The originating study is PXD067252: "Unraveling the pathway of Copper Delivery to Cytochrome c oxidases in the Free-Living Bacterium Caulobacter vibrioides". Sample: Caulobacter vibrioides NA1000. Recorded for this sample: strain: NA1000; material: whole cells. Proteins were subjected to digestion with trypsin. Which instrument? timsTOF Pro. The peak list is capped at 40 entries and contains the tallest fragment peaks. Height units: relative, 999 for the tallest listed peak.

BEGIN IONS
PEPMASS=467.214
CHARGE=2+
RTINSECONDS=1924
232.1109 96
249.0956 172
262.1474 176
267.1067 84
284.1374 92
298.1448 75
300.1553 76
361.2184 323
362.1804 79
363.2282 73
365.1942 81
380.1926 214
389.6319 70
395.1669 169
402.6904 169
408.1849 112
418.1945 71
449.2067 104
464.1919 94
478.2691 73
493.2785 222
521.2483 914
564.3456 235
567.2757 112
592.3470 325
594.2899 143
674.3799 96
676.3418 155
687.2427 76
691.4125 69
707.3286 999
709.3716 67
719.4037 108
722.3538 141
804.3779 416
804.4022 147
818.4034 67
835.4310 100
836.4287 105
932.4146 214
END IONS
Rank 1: EPWC(+57.02)VSR
Confidence in the match: 0.99
Mods: carbamidomethylation on C4 | Chemical formula: C40H60N12O12S | Theoretical neutral mass: 932.4174 Da | Share of listed intensity explained: 46% | Backbone bonds with an ion: 5 of 6 | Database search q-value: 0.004 | Protein: Valine--tRNA ligase (valS, Q9A8N3) | Protein positions: 419-425 | Organism: Caulobacter vibrioides | Neutral mass: 932.413 Da | Specificity: one end was not made by the enzyme
Peak annotations: y2 (262.15), y3 (361.22), y4 (521.25), y5 (707.33), y6 (804.38), y6^2 (402.69), b3-18 (395.17), internal-PW (284.14)